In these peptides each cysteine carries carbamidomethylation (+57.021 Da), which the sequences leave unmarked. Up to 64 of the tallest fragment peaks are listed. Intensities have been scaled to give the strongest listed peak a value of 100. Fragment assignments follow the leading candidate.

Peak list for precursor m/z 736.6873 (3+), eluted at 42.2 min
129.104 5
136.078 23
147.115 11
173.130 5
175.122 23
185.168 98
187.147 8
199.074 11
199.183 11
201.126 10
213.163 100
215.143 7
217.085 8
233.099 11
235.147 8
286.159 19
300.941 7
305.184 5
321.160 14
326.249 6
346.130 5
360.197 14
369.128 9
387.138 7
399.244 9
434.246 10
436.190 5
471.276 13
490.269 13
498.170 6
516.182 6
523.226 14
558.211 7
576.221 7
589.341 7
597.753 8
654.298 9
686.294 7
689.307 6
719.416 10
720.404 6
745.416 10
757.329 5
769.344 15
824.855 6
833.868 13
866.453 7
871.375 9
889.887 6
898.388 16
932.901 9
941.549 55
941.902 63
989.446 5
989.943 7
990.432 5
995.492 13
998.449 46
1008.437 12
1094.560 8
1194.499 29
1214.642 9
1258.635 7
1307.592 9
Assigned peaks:
ion	m/z
y1 +K	147.12
y3 +CE	436.19
y4 +S	523.23
y5 +Y	686.29
y6 +A	757.33
y7 +N	871.38
y8 +H	1008.44
y10 +GE	1194.50
y10(2+)	597.75
y11 +I	1307.59
y11(2+)	654.30
y13(2+) +TE	769.34
y14(2+) +E	833.87
y15(2+) +E	898.39
y16(2+) +S	941.90
y17(2+) +I	998.45
b2 +VL	213.16
b3 +I	326.25
y1-H2O	129.10
y8-H2O	990.43
y14-H2O(2+)	824.86
y16-H2O(2+)	932.90
y17-H2O(2+)	989.45
y17-NH3(2+)	989.94
a2	185.17
int(IS-CO)	173.13
int(SE-H2O)	199.07
int(IS)	201.13
int(SE)	217.09
int(SEE)	346.13
immonium Y	136.08
Proposed peptide: VLISEETEIGEHNAYSCEK
Probability correct: 99%
Mods: only the fixed ones
Calculated mass: 2207.0052 Da
Explained intensity: 62%
Bonds covered: 14 of 18
Source protein: Acetaldehyde dehydrogenase (BTBSAS_20015, A0A1D2LUF8)
Residues: 321-339
Organism: Brochothrix thermosphacta
Looks chimeric with: LTYVENYVGQTGK (2+, m/z 736.38): b2 215.14, y3 305.18, y5 490.27, y6 589.34, y8 866.45, y9 995.49, y10 1094.56

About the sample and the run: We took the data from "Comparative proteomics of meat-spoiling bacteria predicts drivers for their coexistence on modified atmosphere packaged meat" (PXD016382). The sample: material: bacterial cells; medium: meat simulation medium; time: exponential growth phase. Enzyme: trypsin. Which instrument and fragmentation? Q Exactive HF-X and HCD.